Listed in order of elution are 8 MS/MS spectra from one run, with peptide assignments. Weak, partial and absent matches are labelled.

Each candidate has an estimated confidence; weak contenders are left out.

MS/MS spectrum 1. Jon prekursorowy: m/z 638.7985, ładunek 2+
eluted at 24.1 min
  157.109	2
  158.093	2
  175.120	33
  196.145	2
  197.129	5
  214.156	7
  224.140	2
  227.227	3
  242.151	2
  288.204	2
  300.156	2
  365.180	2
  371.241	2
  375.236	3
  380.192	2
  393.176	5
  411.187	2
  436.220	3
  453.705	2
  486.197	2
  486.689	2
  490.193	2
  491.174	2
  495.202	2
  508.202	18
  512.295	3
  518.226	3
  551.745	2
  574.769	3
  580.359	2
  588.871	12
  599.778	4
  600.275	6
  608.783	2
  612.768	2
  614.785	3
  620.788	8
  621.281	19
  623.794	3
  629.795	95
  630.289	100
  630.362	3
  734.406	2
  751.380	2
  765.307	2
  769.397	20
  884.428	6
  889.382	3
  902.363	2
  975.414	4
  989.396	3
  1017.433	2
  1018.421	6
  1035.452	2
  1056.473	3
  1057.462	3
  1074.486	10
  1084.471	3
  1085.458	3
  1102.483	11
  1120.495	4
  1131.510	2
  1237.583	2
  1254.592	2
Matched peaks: 175.120 y1 +R; 288.204 y2 +L; 375.236 y3 +S; 512.295 y4 +H; 769.397 y6 +EQ; 884.428 y7 +D; 1035.452 y8 +E[+21.9819]; 518.226 y8++; 574.769 y9++ +L; 242.151 b2 +QL; 393.176 b3 +E[+21.9819]; 508.202 b4 +D; 765.307 b6 +EQ; 902.363 b7 +H; 989.396 b8 +S; 495.202 b8++; 1102.483 b9 +L; 551.745 b9++; 157.109 y1-H2O; 158.093 y1-NH3; 751.380 y6-H2O; 1017.433 y8-H2O; 1018.421 y8-NH3; 1131.510 y9-NH3; 224.140 b2-H2O; 490.193 b4-H2O; 491.174 b4-NH3; 486.197 b8-H2O++; 486.689 b8-NH3++; 1084.471 b9-H2O; 1085.458 b9-NH3; 214.156 a2; 365.180 a3; 1074.486 a9; 629.795 p-H2O++; 630.289 p-NH3++
Call: QLEDEQHSLR with a sodium ion in place of a proton (+21.982 Da) (unlocalised)
Estimated confidence: high
Organism: Danio rerio | Observed mass: 1275.582 Da

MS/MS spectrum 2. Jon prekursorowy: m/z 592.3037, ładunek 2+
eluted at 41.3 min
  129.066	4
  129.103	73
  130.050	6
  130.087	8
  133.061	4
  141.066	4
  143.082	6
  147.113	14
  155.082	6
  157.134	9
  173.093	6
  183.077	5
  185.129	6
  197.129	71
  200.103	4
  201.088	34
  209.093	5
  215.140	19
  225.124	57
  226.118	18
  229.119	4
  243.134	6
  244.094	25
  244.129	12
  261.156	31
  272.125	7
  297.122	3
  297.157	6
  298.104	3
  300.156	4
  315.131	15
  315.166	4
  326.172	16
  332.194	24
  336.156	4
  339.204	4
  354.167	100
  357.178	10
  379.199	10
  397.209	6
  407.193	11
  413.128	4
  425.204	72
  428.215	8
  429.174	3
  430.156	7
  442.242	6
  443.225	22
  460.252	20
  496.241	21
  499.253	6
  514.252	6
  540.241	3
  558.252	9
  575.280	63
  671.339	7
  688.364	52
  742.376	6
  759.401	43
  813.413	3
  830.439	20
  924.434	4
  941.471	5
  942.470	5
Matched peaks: 147.113 y1 +K; 261.156 y2 +N; 332.194 y3 +A; 460.252 y4 +Q; 575.280 y5 +D; 688.364 y6 +I; 759.401 y7 +A; 830.439 y8 +A; 941.471 y9 +E[-18.0106]; 243.134 b2 +EL; 354.167 b3 +E[-18.0106]; 425.204 b4 +A; 496.241 b5 +A; 129.103 y1-H2O; 130.087 y1-NH3; 244.129 y2-NH3; 315.166 y3-NH3; 442.242 y4-H2O; 443.225 y4-NH3; 558.252 y5-NH3; 671.339 y6-NH3; 742.376 y7-NH3; 813.413 y8-NH3; 225.124 b2-H2O; 336.156 b3-H2O; 407.193 b4-H2O; 215.140 a2; 326.172 a3; 397.209 a4; 143.082 internal-AA; 155.082 internal-E[-18.0106]A-CO; 157.134 internal-AI-CO; 183.077 internal-E[-18.0106]A; 185.129 internal-AI; 200.103 internal-QA; 229.119 internal-ID; 244.094 internal-DQ; 300.156 internal-AID; 315.131 internal-DQA; 357.178 internal-IDQ; 428.215 internal-AIDQ; 429.174 internal-DQAN; 942.470 y9 13C
Call: ELE[-18.0106]AAIDQANK
Estimated confidence: high
Calculated monoisotopic mass: 1182.5881 Da | Organism: Danio rerio | Observed mass: 1182.593 Da

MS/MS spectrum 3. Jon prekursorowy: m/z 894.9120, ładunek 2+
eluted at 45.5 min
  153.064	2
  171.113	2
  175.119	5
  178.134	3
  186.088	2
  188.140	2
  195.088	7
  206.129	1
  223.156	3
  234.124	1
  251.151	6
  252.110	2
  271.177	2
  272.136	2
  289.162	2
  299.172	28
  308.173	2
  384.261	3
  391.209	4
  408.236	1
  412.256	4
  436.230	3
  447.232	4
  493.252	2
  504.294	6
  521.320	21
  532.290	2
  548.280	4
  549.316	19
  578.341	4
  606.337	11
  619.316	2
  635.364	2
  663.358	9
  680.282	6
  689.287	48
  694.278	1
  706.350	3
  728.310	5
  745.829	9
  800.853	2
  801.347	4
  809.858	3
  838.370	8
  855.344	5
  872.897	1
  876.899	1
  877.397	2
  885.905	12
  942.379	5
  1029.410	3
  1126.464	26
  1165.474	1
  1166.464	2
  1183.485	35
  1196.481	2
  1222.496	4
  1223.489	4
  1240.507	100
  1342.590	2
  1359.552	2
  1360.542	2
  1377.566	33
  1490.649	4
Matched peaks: 175.119 y1 +R; 289.162 y2 +N; 447.232 y4 +GT; 548.280 y5 +T; 619.316 y6 +A; 706.350 y7 +S; 855.344 y8 +C[+45.9877]; 942.379 y9 +S; 1029.410 y10 +S; 1126.464 y11 +P; 1183.485 y12 +G; 1240.507 y13 +G; 1377.566 y14 +H; 689.287 y14++; 1490.649 y15 +L; 745.829 y15++; 809.858 y16++ +Q; 838.370 y17++ +G; 171.113 b2 +LG; 299.172 b3 +Q; 412.256 b4 +L; 549.316 b5 +H; 606.337 b6 +G; 663.358 b7 +G; 1342.590 b14; 272.136 y2-NH3; 1165.474 y12-H2O; 1166.464 y12-NH3; 1222.496 y13-H2O; 1223.489 y13-NH3; 1359.552 y14-H2O; 1360.542 y14-NH3; 680.282 y14-H2O++; 800.853 y16-H2O++; 801.347 y16-NH3++; 532.290 b5-NH3; 271.177 a3; 384.261 a4; 521.320 a5; 578.341 a6; 635.364 a7; 885.905 p-H2O++; 186.088 internal-GQ; 195.088 internal-HG; 223.156 internal-LH-CO; 251.151 internal-LH; 252.110 internal-HGG; 308.173 internal-LHG; 436.230 internal-GQLH
Call: LGQLHGGPSSC[+45.9877]SATGTNR
Estimated confidence: high
Organism: Achromobacter lyticus | Observed mass: 1787.809 Da

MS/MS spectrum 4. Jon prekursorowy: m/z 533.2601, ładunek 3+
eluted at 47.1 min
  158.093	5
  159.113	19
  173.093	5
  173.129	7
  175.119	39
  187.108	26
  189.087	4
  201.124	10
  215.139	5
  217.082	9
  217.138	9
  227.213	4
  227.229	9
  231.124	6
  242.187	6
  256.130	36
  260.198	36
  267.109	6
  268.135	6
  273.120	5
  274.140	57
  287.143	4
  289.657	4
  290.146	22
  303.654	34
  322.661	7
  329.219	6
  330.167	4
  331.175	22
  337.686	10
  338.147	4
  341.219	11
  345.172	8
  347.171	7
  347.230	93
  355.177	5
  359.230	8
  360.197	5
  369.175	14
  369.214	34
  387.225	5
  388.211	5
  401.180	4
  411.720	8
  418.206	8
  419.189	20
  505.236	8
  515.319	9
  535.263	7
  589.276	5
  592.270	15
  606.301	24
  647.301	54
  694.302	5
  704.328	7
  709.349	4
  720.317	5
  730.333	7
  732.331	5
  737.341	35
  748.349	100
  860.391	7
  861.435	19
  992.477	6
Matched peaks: 175.119 y1 +R; 290.146 y2 +D; 419.189 y3 +E; 647.301 y5 +DL; 748.349 y6 +T; 861.435 y7 +I; 992.477 y8 +M; 535.263 b4; 268.135 b4++; 606.301 b5 +A; 303.654 b5++; 737.341 b6 +M; 369.175 b6++; 158.093 y1-NH3; 273.120 y2-NH3; 401.180 y3-H2O; 730.333 y6-H2O; 388.211 b3-H2O; 589.276 b5-NH3; 720.317 b6-NH3; 709.349 a6; 189.087 internal-TD-CO; 215.139 internal-IT; 217.082 internal-TD; 267.109 internal-HE; 330.167 internal-ITD; 338.147 internal-HEA
Call: [+26.0157]-NKHEAMITDLEDR
Estimated confidence: moderate
Observed mass: 1596.758 Da

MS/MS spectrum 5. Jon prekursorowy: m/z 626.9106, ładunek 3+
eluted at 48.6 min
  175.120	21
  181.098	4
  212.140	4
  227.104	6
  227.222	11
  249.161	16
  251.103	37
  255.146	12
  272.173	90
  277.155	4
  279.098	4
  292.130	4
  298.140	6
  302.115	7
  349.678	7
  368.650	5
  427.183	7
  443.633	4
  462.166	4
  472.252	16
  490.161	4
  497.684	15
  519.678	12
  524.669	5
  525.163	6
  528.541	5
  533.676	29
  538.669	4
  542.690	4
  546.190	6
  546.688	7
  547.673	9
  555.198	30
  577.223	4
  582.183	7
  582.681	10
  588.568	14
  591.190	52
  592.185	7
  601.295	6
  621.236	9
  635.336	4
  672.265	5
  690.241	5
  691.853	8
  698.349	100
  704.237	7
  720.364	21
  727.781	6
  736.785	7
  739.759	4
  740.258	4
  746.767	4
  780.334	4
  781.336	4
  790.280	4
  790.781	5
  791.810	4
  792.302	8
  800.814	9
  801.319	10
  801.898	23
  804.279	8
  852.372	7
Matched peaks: 175.120 y1 +R; 272.173 y2 +P; 472.252 y4 +AE; 601.295 y5 +E; 698.349 y6 +P; 349.678 y6++; 736.785 y12++; 800.814 y13++ +Q; 588.568 y14+++ +Y; 279.098 b2 +DY; 255.146 y2-NH3; 727.781 y12-H2O++; 791.810 y13-H2O++; 792.302 y13-NH3++; 251.103 a2; 621.236 p-NH3+++; 227.104 internal-PE; 292.130 internal-YQ; 298.140 internal-PEA; 427.183 internal-PEAE; 801.319 y13++ 13C
Call: DYQENYQSDPEAEPR and a calcium ion in place of two protons (+37.947 Da), position not fixed by the fragments
Estimated confidence: high
Organism: Danio rerio | Observed mass: 1877.710 Da

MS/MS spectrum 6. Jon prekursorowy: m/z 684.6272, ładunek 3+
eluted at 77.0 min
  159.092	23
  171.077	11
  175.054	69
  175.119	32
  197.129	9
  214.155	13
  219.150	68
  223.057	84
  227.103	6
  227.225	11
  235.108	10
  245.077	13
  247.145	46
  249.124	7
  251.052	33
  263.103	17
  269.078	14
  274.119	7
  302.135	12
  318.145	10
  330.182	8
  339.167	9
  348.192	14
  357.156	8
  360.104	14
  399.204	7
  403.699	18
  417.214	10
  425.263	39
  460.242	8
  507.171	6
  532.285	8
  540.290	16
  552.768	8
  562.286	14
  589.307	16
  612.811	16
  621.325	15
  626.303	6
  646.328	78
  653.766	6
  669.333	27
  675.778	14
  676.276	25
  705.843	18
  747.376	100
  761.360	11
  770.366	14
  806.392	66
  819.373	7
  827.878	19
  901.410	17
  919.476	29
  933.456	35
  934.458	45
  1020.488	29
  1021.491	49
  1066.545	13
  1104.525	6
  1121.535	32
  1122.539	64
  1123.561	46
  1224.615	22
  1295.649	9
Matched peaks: 175.119 y1 +R; 425.263 y3 +HL; 540.290 y4 +D; 669.333 y5 +E; 806.392 y6 +H; 403.699 y6++; 919.476 y7 +I; 460.242 y7++; 1066.545 y8 +F; 1123.561 y9 +G; 562.286 y9++; 1224.615 y10 +T; 612.811 y10++; 1295.649 y11 +A; 705.843 y12++ +D; 770.366 y13++ +E; 827.878 y14++ +D; 901.410 y15++ +F; 251.052 b2 +TC[+45.9877]; 761.360 y13-H2O++; 223.057 a2; 360.104 internal-DED; 507.171 internal-FDED
Call: TC[+45.9877]FDEDATGFIHEDHLR
Estimated confidence: high
Organism: Danio rerio | Observed mass: 2050.860 Da

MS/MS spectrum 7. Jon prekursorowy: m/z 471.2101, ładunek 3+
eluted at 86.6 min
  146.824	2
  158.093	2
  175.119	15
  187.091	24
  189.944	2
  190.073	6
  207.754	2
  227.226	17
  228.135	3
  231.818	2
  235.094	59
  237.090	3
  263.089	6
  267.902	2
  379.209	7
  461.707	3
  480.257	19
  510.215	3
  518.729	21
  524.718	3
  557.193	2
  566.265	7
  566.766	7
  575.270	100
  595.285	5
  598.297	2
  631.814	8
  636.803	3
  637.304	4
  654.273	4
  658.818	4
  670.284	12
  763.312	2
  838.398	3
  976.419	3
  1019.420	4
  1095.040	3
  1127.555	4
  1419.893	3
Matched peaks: none made
Call: no peptide assigned
Observed mass: 1410.608 Da

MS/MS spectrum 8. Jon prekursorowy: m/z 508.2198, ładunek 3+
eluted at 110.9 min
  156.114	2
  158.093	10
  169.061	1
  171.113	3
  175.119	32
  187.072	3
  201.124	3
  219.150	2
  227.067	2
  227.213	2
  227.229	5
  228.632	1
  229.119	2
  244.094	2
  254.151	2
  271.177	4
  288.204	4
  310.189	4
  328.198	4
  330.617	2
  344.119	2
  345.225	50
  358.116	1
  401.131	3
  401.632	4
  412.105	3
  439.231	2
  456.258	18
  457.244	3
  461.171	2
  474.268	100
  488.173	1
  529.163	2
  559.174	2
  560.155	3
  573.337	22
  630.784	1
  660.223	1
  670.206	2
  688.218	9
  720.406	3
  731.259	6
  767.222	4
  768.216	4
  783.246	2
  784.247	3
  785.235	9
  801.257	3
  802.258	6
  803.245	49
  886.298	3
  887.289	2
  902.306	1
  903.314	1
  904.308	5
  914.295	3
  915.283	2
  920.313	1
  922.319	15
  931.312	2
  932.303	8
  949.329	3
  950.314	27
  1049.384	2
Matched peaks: 175.119 y1 +R; 288.204 y2 +L; 345.225 y3 +G; 474.268 y4 +E; 573.337 y5 +V; 720.406 y6 +F; 412.105 b4; 559.174 b5 +F; 688.218 b6 +E; 803.245 b7 +D; 950.314 b8 +F; 1049.384 b9 +V; 158.093 y1-NH3; 271.177 y2-NH3; 328.198 y3-NH3; 456.258 y4-H2O; 457.244 y4-NH3; 228.632 y4-H2O++; 670.206 b6-H2O; 785.235 b7-H2O; 932.303 b8-H2O; 660.223 a6; 922.319 a8; 169.061 internal-EG-H2O; 171.113 internal-GL; 187.072 internal-EG; 201.124 internal-VE-CO; 229.119 internal-VE
Call: DQGSFEDFVEGLR with an aluminium ion in place of three protons (+23.958 Da) (unlocalised)
Estimated confidence: high
Organism: Danio rerio | Observed mass: 1521.638 Da

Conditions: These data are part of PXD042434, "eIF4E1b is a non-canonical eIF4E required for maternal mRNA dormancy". Taxonomy: Danio rerio. The proteins were cleaved with trypsin. Which fragmentation method? HCD.